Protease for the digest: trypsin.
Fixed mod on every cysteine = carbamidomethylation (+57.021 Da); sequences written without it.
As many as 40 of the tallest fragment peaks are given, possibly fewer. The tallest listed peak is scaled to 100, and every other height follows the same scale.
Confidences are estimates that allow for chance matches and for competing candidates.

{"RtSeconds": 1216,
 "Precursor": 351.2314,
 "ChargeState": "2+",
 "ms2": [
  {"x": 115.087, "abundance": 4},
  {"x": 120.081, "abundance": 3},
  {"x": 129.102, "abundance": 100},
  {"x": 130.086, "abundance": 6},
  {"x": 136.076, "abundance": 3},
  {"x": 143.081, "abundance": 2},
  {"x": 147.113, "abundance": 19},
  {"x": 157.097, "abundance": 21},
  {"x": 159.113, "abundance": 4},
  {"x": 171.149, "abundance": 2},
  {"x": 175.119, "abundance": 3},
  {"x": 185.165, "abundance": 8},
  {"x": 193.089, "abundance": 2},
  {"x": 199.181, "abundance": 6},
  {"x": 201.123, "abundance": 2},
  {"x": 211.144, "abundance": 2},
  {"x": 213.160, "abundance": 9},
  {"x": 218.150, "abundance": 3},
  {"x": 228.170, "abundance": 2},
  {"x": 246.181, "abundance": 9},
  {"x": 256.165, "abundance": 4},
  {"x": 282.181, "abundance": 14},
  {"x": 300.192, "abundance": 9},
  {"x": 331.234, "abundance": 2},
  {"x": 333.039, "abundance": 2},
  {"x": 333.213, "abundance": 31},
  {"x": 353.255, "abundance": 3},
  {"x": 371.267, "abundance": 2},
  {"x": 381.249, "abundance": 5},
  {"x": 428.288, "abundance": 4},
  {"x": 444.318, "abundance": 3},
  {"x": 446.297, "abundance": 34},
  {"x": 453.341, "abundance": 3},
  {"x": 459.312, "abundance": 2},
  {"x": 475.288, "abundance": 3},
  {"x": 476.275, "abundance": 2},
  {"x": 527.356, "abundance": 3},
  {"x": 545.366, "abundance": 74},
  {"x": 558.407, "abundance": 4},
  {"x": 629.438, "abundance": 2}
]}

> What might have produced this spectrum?
GVVLSVK - confident, 99%

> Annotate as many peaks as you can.
129.10	a2
545.37	y5
446.30	y4
333.21	y3
157.10	b2
147.11	y1
282.18	internal VLS-H2O
300.19	internal VLS
246.18	y2
213.16	internal VL
185.17	internal VL-CO
130.09	y1-NH3
256.17	b3
428.29	y4-H2O
527.36	y5-H2O
201.12	internal LS
228.17	a3

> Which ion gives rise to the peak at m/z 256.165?
For m/z 256.165, the assignment is b3: the first 3 residues (GVV), charge 1+.

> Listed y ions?
y1, y2, y3, y4 and y5.

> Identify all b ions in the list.
b2 and b3.

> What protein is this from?
Ribosomal L28e protein family (ACA1_236480, L8H1F3), residues 46 to 52 (not unique: other genes encoding it, 1).